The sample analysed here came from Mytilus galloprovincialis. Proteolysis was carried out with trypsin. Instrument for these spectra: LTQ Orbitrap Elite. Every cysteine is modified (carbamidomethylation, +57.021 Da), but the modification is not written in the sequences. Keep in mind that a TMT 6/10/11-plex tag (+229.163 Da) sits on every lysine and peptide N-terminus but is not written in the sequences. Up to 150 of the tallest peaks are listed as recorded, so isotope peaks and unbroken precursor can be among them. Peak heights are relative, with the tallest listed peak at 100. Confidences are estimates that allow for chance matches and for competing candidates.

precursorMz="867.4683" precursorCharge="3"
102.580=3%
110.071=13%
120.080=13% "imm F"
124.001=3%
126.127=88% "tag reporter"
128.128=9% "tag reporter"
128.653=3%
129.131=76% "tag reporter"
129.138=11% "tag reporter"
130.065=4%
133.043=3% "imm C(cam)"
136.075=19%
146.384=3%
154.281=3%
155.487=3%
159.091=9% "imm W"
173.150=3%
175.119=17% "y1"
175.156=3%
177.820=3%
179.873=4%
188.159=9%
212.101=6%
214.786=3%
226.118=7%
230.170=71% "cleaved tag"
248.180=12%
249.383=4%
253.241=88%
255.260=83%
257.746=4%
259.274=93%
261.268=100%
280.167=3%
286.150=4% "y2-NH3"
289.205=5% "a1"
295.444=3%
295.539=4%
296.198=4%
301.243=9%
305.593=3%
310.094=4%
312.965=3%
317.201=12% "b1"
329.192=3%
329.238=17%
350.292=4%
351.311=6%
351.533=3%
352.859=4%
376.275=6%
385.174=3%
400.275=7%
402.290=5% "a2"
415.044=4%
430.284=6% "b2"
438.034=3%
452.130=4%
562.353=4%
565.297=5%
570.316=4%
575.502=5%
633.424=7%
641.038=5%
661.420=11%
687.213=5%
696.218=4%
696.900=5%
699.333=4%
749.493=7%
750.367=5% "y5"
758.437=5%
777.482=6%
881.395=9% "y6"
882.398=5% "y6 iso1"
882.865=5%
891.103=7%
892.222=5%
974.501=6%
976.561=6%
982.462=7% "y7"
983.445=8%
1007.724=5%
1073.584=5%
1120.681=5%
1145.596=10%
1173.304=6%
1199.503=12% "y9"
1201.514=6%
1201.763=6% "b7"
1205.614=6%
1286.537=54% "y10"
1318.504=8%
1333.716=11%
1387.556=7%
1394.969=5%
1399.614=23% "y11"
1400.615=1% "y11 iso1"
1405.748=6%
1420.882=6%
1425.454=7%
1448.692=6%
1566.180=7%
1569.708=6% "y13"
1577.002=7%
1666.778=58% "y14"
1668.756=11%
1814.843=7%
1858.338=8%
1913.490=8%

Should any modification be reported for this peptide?
No.

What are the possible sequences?
* SLKFPGLISGCTMNWFQR - 99%

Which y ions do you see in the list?
y1, y5, y6, y7, y9, y10, y11, y13 and y14.

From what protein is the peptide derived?
Dynein heavy chain, axonemal (MGAL_10B085544, A0A8B6FT09), residues 3108 to 3125.

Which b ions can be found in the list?
b1, b2 and b7.

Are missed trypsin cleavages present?
1 (after K3).